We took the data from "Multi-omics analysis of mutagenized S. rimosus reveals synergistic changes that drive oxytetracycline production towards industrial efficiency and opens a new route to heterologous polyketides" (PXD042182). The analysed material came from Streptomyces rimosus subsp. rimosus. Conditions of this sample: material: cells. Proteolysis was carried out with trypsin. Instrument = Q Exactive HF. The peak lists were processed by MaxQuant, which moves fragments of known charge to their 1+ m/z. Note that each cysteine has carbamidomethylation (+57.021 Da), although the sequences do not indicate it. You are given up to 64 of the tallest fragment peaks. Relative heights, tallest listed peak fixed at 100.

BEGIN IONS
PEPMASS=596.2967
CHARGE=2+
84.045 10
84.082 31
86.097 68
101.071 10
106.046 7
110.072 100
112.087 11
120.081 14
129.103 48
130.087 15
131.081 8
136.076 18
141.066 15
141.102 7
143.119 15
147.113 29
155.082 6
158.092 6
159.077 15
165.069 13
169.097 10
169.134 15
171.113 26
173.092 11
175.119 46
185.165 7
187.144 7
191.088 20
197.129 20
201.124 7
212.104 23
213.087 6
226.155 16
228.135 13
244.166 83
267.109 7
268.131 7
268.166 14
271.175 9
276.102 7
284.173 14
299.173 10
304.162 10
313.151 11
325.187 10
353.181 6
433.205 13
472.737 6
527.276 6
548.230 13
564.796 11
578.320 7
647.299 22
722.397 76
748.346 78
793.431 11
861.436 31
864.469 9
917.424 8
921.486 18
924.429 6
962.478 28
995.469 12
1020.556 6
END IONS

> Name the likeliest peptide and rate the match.
GTATLTVDEER (near certain)

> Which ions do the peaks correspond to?
175.119 y1 +R; 304.162 y2 +E; 433.205 y3 +E; 548.230 y4 +D; 647.299 y5 +V; 748.346 y6 +T; 861.436 y7 +L; 962.478 y8 +T; 159.077 b2 +GT; 158.092 y1-NH3; 472.737 y8-H2O²⁺; 141.066 b2-H2O; 212.104 b3-H2O; 313.151 b4-H2O; 527.276 b6-H2O; 131.081 a2; 84.045 E-H2O immonium; 86.097 L/I immonium; 112.087 R-NH3 immonium